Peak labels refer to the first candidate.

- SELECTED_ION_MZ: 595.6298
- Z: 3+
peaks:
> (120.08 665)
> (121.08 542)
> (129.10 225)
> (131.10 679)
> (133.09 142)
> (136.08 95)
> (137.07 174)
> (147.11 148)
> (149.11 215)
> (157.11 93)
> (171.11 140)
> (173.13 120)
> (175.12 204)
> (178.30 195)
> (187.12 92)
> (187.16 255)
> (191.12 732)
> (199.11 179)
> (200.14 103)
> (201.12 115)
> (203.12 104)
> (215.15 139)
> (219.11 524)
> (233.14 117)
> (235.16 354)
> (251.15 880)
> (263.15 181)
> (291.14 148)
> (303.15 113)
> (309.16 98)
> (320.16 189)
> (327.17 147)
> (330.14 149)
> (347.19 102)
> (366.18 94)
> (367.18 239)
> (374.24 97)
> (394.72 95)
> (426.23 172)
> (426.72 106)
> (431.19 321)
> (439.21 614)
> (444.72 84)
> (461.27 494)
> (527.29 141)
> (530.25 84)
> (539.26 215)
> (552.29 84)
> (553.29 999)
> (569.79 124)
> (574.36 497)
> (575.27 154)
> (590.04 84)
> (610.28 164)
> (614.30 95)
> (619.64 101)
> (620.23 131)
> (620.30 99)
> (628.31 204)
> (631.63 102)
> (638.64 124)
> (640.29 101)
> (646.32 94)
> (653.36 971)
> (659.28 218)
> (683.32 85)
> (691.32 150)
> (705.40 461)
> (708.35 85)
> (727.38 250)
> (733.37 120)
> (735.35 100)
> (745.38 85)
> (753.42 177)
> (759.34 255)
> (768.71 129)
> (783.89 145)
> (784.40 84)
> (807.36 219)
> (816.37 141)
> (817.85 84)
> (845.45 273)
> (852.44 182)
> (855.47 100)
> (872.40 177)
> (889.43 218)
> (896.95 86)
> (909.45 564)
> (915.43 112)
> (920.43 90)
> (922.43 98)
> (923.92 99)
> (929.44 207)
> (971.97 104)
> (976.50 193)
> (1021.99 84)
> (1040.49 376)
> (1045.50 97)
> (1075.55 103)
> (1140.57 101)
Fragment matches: a2 at 191.12 | F immonium at 120.08 | y8 at 909.45 | b2 at 219.11 | y5 at 574.36 | y4 at 461.27 | y6 at 705.40 | y9 at 1040.49 | y8-CH4SO at 845.45 | b7-H2O at 727.38 | y1-H2O at 129.10 | b6-H2O at 628.31 | y9-CH4SO at 976.50 | b3 at 320.16 | y7 at 852.44 | internal PTQV at 426.23 | y1 at 147.11 | internal PTQ at 327.17 | y14 2+ at 783.89 | y13 2+ at 733.37 | y7 2+ at 426.72 | internal PTQ-H2O at 309.16 | y3 at 374.24 | y7-CH4SO 2+ at 394.72 | internal PTQVMG at 614.30 | b6 at 646.32 | b7 at 745.38 | y14 2+ isotope at 784.40
Sequences that fit:
  AFTPTQVMGM[+15.9949]MLSNLK 95%
Molecular formula: C77H129N19O23S3
Monoisotopic mass: 1783.8671 Da
Precursor mass error: +0.3 ppm
Bond coverage: 11 of 15
Order not shown by the fragments: A1-F2, P4-Q6, N14-L15

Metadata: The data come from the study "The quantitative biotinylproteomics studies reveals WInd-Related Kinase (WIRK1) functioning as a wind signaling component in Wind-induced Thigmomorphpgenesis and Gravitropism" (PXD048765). Derived from Arabidopsis thaliana. Recorded for this sample: material: aerial parts; treatment: wind 4 m/s for 5 min; genotype: MKK2-TurboID transgenic. The experiment used Orbitrap Fusion Lumos as its mass spectrometer.